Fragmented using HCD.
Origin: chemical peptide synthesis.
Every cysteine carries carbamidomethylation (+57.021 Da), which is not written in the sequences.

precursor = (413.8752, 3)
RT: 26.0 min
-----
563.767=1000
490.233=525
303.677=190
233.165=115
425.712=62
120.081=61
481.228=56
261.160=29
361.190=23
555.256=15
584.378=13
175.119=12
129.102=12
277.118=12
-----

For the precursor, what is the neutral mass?
1238.604 Da, the result of (m/z minus 1.00728) times 3.

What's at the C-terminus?
Arginine, symbol R.

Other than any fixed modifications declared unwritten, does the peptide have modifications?
No reportable modification.

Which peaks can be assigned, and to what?
y1 at 175.119, y4(2+) at 303.677, y5(2+) at 361.190, y6(2+) at 425.712, y7(2+) at 490.233, y8(2+) at 563.767, b2 at 261.160, y7-H2O(2+) at 481.228, y8-NH3(2+) at 555.256, a2 at 233.165, internal-FE at 277.118, Imm-F at 120.081

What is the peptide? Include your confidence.
  IFEEDQRFR 99%

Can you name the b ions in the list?
b2.

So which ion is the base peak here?
Peak m/z 563.767 -> y8(2+): the last 8 residues (FEEDQRFR), charge 2+.

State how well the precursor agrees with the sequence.
The calculated m/z is 413.8754, so the error is -0.5 ppm.

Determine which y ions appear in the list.
y1, y4, y5, y6, y7 and y8.